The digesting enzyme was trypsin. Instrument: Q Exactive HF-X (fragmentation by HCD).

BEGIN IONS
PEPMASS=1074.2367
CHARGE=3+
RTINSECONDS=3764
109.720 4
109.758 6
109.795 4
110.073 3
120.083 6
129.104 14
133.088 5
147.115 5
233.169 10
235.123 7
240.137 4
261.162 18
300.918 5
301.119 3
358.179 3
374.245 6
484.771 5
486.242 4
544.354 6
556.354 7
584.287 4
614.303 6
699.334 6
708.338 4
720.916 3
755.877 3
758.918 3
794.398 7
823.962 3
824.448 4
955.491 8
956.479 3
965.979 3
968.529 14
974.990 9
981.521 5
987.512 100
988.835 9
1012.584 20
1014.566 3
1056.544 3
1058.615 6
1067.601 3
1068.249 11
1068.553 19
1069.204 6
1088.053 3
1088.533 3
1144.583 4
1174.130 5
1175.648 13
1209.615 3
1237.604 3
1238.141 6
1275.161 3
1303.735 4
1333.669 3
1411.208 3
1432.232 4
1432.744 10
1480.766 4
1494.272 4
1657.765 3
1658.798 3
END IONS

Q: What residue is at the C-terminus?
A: That is lysine (K).

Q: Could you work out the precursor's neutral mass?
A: The value is 3219.688 Da, the product of (m/z − 1.00728) and 3.

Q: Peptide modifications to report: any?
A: No modification to report.

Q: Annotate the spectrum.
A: 147.12 = y1 +K | 374.25 = y3 +LN | 544.35 = y5 +GI | 1012.58 = y9 | 1175.65 = y10 +Y | 1303.74 = y11 +K | 1432.74 = y12 +E | 823.96 = y14++ +TL | 1174.13 = y20++ | 1209.62 = y21++ +A | 1238.14 = y22++ +G | 1432.23 = y25++ +PYQ | 987.51 = y26+++ +P | 261.16 = b2 +LF | 1480.77 = b26++ | 129.10 = y1-H2O | 1657.77 = b15-H2O | 1658.80 = b15-NH3 | 1144.58 = b20-H2O++ | 233.17 = a2 | 1068.25 = prec-H2O+++ | 1068.55 = prec-NH3+++ | 358.18 = internal PPY | 486.24 = internal PPYQ | 614.30 = internal PPYQGA | 120.08 = imm F

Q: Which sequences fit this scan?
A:
1) LFPPYQGAPLMTEETLEKYPELEGILNK - very strong